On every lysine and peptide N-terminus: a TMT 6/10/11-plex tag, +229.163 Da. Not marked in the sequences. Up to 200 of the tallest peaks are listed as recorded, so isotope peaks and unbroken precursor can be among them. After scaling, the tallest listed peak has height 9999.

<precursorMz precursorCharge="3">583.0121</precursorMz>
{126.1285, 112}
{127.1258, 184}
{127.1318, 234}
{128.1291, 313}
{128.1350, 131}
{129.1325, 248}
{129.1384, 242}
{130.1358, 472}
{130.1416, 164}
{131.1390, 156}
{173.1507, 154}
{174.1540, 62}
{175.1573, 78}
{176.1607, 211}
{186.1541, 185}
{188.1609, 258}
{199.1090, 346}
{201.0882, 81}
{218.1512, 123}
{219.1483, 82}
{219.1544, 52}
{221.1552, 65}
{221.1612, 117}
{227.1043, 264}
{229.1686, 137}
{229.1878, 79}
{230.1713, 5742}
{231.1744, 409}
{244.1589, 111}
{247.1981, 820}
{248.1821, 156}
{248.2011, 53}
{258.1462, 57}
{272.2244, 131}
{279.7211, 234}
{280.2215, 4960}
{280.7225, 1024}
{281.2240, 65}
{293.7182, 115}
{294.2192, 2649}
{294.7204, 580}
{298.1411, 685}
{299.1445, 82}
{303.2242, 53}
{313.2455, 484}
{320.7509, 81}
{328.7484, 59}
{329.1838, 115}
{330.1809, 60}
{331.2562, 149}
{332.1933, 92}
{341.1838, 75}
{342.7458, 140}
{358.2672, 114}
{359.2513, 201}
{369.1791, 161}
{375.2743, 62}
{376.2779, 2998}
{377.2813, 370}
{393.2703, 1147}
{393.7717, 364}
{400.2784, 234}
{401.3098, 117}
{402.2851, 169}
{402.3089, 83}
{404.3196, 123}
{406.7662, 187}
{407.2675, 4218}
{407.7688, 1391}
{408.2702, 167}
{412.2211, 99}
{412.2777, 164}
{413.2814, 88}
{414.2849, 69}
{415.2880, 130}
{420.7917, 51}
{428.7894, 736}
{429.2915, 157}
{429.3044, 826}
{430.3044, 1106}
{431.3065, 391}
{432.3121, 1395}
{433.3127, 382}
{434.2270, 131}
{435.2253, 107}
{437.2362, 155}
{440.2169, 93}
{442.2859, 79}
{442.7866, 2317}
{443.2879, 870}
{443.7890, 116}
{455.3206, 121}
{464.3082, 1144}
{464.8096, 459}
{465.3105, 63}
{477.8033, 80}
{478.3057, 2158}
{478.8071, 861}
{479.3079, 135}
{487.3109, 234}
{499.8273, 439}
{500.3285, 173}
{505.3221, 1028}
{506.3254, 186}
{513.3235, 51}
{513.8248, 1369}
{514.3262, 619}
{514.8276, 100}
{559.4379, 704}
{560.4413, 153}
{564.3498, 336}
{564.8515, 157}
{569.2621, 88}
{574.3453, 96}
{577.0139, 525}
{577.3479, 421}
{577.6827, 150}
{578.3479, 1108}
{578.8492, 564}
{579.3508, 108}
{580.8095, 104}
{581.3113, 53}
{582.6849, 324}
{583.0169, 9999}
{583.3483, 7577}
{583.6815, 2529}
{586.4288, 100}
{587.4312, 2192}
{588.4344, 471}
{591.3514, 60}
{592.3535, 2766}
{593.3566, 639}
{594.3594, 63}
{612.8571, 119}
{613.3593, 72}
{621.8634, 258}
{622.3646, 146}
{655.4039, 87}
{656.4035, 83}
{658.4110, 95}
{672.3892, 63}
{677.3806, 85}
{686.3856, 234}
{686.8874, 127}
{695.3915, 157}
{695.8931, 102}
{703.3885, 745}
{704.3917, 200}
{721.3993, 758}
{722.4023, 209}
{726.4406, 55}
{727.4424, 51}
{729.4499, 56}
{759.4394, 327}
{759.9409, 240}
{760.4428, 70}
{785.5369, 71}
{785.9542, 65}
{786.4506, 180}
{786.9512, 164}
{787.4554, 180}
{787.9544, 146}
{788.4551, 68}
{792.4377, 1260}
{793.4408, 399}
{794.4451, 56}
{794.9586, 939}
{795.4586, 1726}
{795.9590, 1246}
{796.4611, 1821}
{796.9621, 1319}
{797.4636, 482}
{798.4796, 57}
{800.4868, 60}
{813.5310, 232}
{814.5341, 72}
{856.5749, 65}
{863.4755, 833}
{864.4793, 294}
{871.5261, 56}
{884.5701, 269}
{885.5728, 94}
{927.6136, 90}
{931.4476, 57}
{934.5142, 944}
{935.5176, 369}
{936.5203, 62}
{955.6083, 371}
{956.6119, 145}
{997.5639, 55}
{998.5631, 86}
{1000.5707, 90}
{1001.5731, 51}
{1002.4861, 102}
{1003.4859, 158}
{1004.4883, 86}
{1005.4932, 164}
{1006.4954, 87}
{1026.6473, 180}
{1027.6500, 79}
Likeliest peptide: KPEAAAESEK
Reliability: 99%
Calculated monoisotopic mass: 1746.0132 Da | Share of listed intensity explained: 68% | Residues the ladder does not order: none
Peak identities: 583.0169 is precursor+++; 583.3483 is precursor+++ iso1; 230.1713 is cleaved tag; 407.2675 is b_3++; 376.2779 is y_1+; 592.3535 is y_3+; 294.2192 is b_1++; 583.6815 is precursor+++ iso2; 442.7866 is b_4++; 587.4312 is b_1+; 478.3057 is b_5++; 407.7688 is b_3++ iso1; 513.8248 is b_6++; 792.4377 is y_5+; 578.3479 is b_7++; 505.3221 is y_2+; 934.5142 is y_7+; 443.2879 is b_4++ iso1; 478.8071 is b_5++ iso1; 863.4755 is y_6+; 721.3993 is y_4+; 703.3885 is y_4-H2O+; 559.4379 is a_1+; 298.1411 is internal PEA; 593.3566 is y_3+ iso1; 514.3262 is b_6++ iso1; 294.7204 is b_1++ iso1; 578.8492 is b_7++ iso1; 577.0139 is precursor-H2O+++; 130.1358 is tag reporter; 588.4344 is b_1+ iso1; 577.3479 is precursor-H2O+++ iso1; 231.1744 is cleaved tag iso1; 793.4408 is y_5+ iso1; 955.6083 is b_5+; 377.2813 is y_1+ iso1; 935.5176 is y_7+ iso1; 199.1090 is internal PE-CO; 128.1291 is tag reporter; 864.4793 is y_6+ iso1; 884.5701 is b_4+; 227.1043 is internal PE; 621.8634 is b_8++; 129.1325 is tag reporter; 129.1384 is tag reporter; 487.3109 is y_2-H2O+; 686.3856 is b_9++; 127.1318 is tag reporter; 813.5310 is b_3+; 722.4023 is y_4+ iso1; 359.2513 is y_1-NH3+; 704.3917 is y_4-H2O+ iso1; 506.3254 is y_2+ iso1; 127.1258 is tag reporter; 1026.6473 is b_6+; 408.2702 is b_3++ iso2; 130.1416 is tag reporter; 369.1791 is internal PEAA; 131.1390 is tag reporter; 560.4413 is a_1+ iso1; 577.6827 is precursor-H2O+++ iso2; 622.3646 is b_8++ iso1; 956.6119 is b_5+ iso1; 342.7458 is b_2++; 479.3079 is b_5++ iso2; 128.1350 is tag reporter; 686.8874 is b_9++ iso1; 612.8571 is b_8-H2O++; 443.7890 is b_4++ iso2; 358.2672 is y_1-H2O+; 126.1285 is tag reporter; 244.1589 is y_2-H2O++; 579.3508 is b_7++ iso2; 580.8095 is y_9++; 514.8276 is b_6++ iso2; 574.3453 is y_3-H2O+; 885.5728 is b_4+ iso1; 440.2169 is internal PEAAA; 927.6136 is a_5+; 569.2621 is internal PEAAAE; 677.3806 is b_9-H2O++; 299.1445 is internal PEA iso1; 201.0882 is internal EA; 1027.6500 is b_6+ iso1; 814.5341 is b_3+ iso1; 613.3593 is b_8-H2O++ iso1; 785.5369 is a_3+; 856.5749 is a_4+; 594.3594 is y_3+ iso2; 936.5203 is y_7+ iso2; 794.4451 is y_5+ iso2; 581.3113 is y_9++ iso1

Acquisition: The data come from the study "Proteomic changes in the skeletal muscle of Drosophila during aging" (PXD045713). Source organism: Drosophila melanogaster. Recorded for this sample: run type: fraction series; strain: w1118; material: thorax (skeletal muscle), male; mixed conditions: age 1 week and 8 weeks; fraction: 13. Protease for the digest: trypsin. Fragmentation by HCD; spectra measured on Orbitrap Fusion.